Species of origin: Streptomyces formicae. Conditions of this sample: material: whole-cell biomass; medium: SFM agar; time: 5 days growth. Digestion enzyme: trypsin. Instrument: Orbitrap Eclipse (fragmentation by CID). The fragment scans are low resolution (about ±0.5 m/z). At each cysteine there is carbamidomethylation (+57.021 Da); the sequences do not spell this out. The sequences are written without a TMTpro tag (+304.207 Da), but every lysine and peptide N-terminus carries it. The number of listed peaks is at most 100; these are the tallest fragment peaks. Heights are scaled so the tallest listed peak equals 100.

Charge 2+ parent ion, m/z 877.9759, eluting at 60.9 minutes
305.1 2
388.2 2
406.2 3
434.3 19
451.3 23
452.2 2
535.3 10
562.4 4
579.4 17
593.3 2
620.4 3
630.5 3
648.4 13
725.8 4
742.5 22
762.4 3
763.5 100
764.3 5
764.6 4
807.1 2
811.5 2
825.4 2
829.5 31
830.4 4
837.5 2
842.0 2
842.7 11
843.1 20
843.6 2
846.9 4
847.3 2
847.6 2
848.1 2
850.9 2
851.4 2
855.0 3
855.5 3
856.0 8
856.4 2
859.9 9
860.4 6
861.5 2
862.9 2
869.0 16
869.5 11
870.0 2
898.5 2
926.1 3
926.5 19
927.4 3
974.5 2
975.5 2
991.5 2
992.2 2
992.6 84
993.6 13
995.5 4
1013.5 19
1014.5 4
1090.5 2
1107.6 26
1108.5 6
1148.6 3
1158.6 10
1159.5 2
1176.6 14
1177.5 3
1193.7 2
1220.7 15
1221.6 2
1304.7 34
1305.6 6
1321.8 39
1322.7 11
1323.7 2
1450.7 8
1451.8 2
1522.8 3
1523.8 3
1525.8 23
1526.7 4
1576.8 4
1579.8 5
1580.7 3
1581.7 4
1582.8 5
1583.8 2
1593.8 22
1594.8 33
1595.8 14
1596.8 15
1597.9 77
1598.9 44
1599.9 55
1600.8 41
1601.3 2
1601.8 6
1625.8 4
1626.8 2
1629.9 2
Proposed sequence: ETLDYSYQK
ID confidence: 99%
Mods: only the fixed ones | Chemical formula: C67[13C]14H125N13[15N]4O25 | Precursor mass error: -0.6 ppm | Matched intensity: 54% | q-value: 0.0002 | Neutral mass: 1753.937 Da | Order not shown by the fragments: none
Fragment ions:
451.3,y1
579.4,y2
742.5,y3
829.5,y4
992.6,y5
1107.6,y6
1220.7,y7
1321.8,y8
434.3,b1
535.3,b2
648.4,b3
763.5,b4
926.5,b5
1013.5,b6
1176.6,b7
1304.7,b8
562.4,y2-NH3
811.5,y4-H2O
974.5,y5-H2O
630.5,b3-H2O
995.5,b6-H2O
1158.6,b7-H2O
406.2,a1
620.4,a3
898.5,a5
1148.6,a7
869.0,precursor-H2O^2+
452.2,y1 13C
764.3,b4 13C
830.4,y4 13C
927.4,b5 13C
993.6,y5 13C
1014.5,b6 13C
1108.5,y6 13C
1159.5,b7-H2O 13C
1177.5,b7 13C
1221.6,y7 13C
1305.6,b8 13C
1322.7,y8 13C